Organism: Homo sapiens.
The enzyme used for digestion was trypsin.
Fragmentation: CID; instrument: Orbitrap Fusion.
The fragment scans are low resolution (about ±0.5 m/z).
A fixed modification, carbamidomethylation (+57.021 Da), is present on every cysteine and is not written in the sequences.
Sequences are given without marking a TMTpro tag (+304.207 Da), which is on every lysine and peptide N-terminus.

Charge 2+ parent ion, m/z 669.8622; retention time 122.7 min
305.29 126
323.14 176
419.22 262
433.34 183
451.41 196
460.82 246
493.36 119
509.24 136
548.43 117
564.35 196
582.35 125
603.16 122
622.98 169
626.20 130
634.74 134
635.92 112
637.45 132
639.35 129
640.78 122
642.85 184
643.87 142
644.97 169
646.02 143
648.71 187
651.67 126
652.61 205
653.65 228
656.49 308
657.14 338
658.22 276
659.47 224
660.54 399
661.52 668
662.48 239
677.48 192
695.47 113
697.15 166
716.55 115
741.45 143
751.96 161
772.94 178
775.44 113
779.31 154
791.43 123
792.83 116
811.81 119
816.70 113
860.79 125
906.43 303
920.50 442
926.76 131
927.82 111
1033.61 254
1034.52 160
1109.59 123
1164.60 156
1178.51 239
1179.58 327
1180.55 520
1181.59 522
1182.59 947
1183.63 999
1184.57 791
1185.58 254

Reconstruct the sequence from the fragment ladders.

The precursor's neutral mass is 1337.710 Da, given m/z 669.8622 and charge 2+.

y ladder (C-terminus first), start = water + proton (19.018):
y? 419.22: +400.20 = an unassigned stretch
y? 548.43: +129.21 = E
y? 775.44: +227.01 = possibly A + R, or L/I + N, or Q + V
y? 906.43: +130.99 = M
What remains between the final y ion and the whole peptide (MH+)? 432.29 = Q with the terminal +304.21

b ions read from the N-terminal end; the starting point is a proton (1.007):
b1 433.34: +432.33 = Q with the terminal +304.21
b2 564.35: +131.01 = M
b3 677.48: +113.13 = L/I
b4 791.43: +113.95 = N
b5 920.50: +129.07 = E
b6 1033.61: +113.11 = L/I
b7 1164.60: +130.99 = M
Going from the last b ion to the whole peptide (MH+ minus water): 156.11 = R

The assignment is QMLNELMR, and calculation gives its mass as 1337.712 Da. Note that the steps do not separate L from I.

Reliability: 0.99
Fragment assignments: 419.22 y3, 433.34 b1, 548.43 y4, 564.35 b2, 659.47 b3-H2O, 677.48 b3, 775.44 y6, 791.43 b4, 906.43 y7, 920.50 b5, 1033.61 b6, 1034.52 b6 isotope, 1164.60 b7